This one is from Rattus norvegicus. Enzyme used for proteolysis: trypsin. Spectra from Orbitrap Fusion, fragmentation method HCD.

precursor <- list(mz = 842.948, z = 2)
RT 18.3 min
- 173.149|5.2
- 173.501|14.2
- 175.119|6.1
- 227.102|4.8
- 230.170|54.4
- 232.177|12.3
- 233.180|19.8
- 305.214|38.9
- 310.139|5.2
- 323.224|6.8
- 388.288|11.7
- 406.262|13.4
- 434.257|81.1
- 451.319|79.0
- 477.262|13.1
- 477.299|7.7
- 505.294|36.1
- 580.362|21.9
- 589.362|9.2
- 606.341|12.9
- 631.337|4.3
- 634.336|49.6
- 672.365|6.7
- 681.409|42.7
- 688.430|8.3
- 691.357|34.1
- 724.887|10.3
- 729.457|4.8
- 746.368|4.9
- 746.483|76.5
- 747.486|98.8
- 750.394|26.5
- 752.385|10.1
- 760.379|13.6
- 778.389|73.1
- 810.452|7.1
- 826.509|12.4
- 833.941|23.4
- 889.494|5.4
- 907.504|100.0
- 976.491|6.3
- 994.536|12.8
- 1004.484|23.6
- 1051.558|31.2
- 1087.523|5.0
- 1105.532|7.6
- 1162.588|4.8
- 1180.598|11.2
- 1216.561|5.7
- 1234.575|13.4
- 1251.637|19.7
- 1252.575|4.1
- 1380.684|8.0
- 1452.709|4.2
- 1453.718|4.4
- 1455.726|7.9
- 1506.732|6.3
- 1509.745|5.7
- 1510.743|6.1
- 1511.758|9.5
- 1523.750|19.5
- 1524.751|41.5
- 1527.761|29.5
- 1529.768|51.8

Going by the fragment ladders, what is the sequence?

The precursor is at m/z 842.948, its charge is 2+, and its neutral mass is 1683.881 Da.

y-ion ladder, read starting at the C-terminus, from H2O plus a proton (19.018):
y1 451.319: +432.301 = K(+304.21)
y2 580.362: +129.043 = E
y3 681.409: +101.047 = T
y4 810.452: +129.043 = E
y5 907.504: +97.052 = P
y6 994.536: +87.032 = S
y7 1051.558: +57.022 = G
y8 1180.598: +129.040 = E
y9 1251.637: +71.039 = A
Intact peptide (MH+) less the final y ion: 433.25 = E with the terminal +304.21

b ions in order from the N-terminus, measured from a proton (1.007):
b1 434.257: +433.250 = E with the terminal +304.21
b2 505.294: +71.037 = A
b3 634.336: +129.042 = E
b4 691.357: +57.021 = G
b5 778.389: +87.032 = S
b7 1004.484: +226.095 = a gap that fits E + P (order open)
b8 1105.532: +101.048 = T
b9 1234.575: +129.043 = E
Last b ion to MH+ minus water: 432.30 = K(+304.21)

For the matched peptide, [TMTpro]-EAEGSPETEK[TMTpro], the calculated mass is 1683.881 Da.

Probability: 99%
Marked peaks: y1 at 451.32, y2 at 580.36, y3 at 681.41, y4 at 810.45, y5 at 907.50, y6 at 994.54, y7 at 1051.56, y8 at 1180.60, y9 at 1251.64, b1 at 434.26, b2 at 505.29, b3 at 634.34, b4 at 691.36, b5 at 778.39, b7 at 1004.48, b8 at 1105.53, b9 at 1234.58, y5-H2O at 889.49, y8-H2O at 1162.59, b5-H2O at 760.38, b8-H2O at 1087.52, b9-H2O at 1216.56, a1 at 406.26, a2 at 477.30, a3 at 606.34, a5 at 750.39, a7 at 976.49, precursor-H2O^2 at 833.94, internal PE at 227.10, whole tag at 305.21